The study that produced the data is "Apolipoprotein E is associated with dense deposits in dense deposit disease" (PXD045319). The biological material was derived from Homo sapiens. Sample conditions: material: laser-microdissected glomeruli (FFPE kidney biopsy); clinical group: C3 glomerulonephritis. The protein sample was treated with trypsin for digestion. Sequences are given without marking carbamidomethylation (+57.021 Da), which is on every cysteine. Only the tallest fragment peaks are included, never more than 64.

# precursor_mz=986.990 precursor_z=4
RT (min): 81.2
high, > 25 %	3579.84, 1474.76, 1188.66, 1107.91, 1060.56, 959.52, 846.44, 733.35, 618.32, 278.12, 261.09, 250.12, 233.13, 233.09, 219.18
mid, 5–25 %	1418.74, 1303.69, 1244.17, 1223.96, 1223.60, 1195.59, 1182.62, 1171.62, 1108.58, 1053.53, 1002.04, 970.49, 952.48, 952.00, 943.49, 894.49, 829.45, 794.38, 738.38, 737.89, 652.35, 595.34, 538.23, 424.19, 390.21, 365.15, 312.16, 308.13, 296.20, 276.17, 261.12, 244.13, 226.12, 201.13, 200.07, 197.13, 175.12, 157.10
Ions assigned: 175.12 (y1 +R) | 276.17 (y2 +T) | 390.21 (y3 +N) | 618.32 (y5 +ID) | 733.35 (y6 +D) | 846.44 (y7 +L) | 959.52 (y8 +L) | 1060.56 (y9 +T) | 1188.66 (y10 +K) | 1303.69 (y11 +N[Deamidated]) | 652.35 (y11²⁺) | 1474.76 (y13 +GN) | 737.89 (y13²⁺) | 894.49 (y16²⁺ +LTV) | 952.00 (y17²⁺ +D) | 829.45 (y22³⁺) | 278.12 (b2 +NY) | 365.15 (b3 +S) | 794.38 (b13²⁺) | 1223.96 (b32³⁺) | 1171.62 (y10-NH3) | 943.49 (y17-NH3²⁺) | 261.09 (b2-NH3) | 250.12 (a2) | 157.10 (int. VG) | 201.13 (int. TV) | 233.13 (int. PY-CO) | 244.13 (int. KD) | 261.12 (int. PY) | 538.23 (int. PYYN)
Peptide call: NYSPYYNTIDDLKDQIVDLTVGNN[Deamidated]KTLLDIDNTR - almost certain
Modifications: deamidation on N24 | Monoisotopic mass: 3943.9327 Da | Matched intensity: 68% | From protein: Keratin, type I cytoskeletal 9 (KRT9, P35527) | Protein's organism: Homo sapiens | Order taken from the database: N1-Y2, P4-L12, D14-V17, L19-V21, G22-N23, I30-D31